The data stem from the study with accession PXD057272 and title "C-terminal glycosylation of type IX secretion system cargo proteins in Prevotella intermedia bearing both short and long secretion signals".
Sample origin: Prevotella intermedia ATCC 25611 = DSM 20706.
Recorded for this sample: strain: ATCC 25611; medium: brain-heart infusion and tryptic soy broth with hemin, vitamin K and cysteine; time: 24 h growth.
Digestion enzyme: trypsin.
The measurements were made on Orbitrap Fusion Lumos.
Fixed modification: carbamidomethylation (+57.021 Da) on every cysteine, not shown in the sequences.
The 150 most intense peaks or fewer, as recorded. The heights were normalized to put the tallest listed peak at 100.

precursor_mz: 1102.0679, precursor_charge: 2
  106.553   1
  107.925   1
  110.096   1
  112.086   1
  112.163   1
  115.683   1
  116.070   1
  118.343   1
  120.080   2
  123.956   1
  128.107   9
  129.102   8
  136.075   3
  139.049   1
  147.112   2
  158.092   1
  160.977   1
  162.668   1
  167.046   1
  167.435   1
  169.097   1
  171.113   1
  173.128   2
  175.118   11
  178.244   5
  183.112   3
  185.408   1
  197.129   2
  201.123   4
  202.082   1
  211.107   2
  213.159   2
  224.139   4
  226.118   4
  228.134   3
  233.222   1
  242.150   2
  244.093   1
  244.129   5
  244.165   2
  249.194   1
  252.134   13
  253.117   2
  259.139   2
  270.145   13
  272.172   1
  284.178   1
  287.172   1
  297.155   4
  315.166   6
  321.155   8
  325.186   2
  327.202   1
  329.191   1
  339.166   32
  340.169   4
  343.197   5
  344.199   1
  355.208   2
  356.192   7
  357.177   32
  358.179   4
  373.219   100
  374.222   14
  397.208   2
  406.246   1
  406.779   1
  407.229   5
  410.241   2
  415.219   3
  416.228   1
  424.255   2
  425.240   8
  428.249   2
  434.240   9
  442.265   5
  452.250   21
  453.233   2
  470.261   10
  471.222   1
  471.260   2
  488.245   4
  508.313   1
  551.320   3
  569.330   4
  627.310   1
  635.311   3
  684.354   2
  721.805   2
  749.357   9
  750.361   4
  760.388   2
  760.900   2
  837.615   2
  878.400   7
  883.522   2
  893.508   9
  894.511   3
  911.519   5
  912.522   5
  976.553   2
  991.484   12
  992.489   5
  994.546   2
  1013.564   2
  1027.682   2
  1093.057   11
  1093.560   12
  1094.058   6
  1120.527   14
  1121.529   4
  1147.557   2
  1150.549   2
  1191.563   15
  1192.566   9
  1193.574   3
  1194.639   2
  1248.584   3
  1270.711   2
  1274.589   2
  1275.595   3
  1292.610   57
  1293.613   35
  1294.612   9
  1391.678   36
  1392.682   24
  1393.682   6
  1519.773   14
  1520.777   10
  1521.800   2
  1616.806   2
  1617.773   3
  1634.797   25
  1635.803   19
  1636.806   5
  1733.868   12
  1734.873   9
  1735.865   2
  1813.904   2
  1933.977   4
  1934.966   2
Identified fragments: 175.118 -> y1, 373.219 -> y3, 488.245 -> y4, 635.311 -> y5, 749.357 -> y6, 878.400 -> y7, 991.484 -> y8, 1120.527 -> y9, 1191.563 -> y10, 1292.610 -> y11, 1391.678 -> y12, 1519.773 -> y13, 760.388 -> y13(2+), 1634.797 -> y14, 1733.868 -> y15, 1933.977 -> y17, 270.145 -> b2, 357.177 -> b3, 470.261 -> b4, 569.330 -> b5, 684.354 -> b6, 911.519 -> b8, 158.092 -> y1-NH3, 259.139 -> y2-NH3, 355.208 -> y3-H2O, 356.192 -> y3-NH3, 471.222 -> y4-NH3, 1274.589 -> y11-H2O, 1275.595 -> y11-NH3, 1617.773 -> y14-NH3, 252.134 -> b2-H2O, 253.117 -> b2-NH3, 339.166 -> b3-H2O, 452.250 -> b4-H2O, 453.233 -> b4-NH3, 551.320 -> b5-H2O, 893.508 -> b8-H2O, 1194.639 -> b11-H2O, 128.107 -> a1, 242.150 -> a2, 442.265 -> a4, 883.522 -> a8, 1093.057 -> prec-H2O(2+), 173.128 -> int(SL-CO), 183.112 -> int(SL-H2O), 201.123 -> int(SL), 202.082 -> int(NS), 213.159 -> int(LV), 244.093 -> int(EN), 244.129 -> int(DK), 297.155 -> int(NSL-H2O), 315.166 -> int(NSL), 343.197 -> int(VDK), 415.219 -> int(SLVD), 112.086 -> R-NH3 immonium, 120.080 -> F immonium, 340.169 -> b3-H2O M+1, 344.199 -> int(VDK) M+1, 358.179 -> b3 M+1, 374.222 -> y3 M+1, 471.260 -> b4 M+1, 750.361 -> y6 M+1, 894.511 -> b8-H2O M+1, 912.522 -> b8 M+1, 992.489 -> y8 M+1, 1093.560 -> prec-H2O(2+) M+1, 1094.058 -> prec-H2O(2+) M+2, 1121.529 -> y9 M+1, 1192.566 -> y10 M+1, 1193.574 -> y10 M+2, 1293.613 -> y11 M+1, 1294.612 -> y11 M+2, 1392.682 -> y12 M+1, 1393.682 -> y12 M+2, 1520.777 -> y13 M+1, 1635.803 -> y14 M+1, 1636.806 -> y14 M+2, 1734.873 -> y15 M+1, 1735.865 -> y15 M+2, 1934.966 -> y17 M+1
Best match: [+42.0106]-LNSLVDKVTAELENFDPTR, probability 80%
Measured neutral mass: 2202.121 Da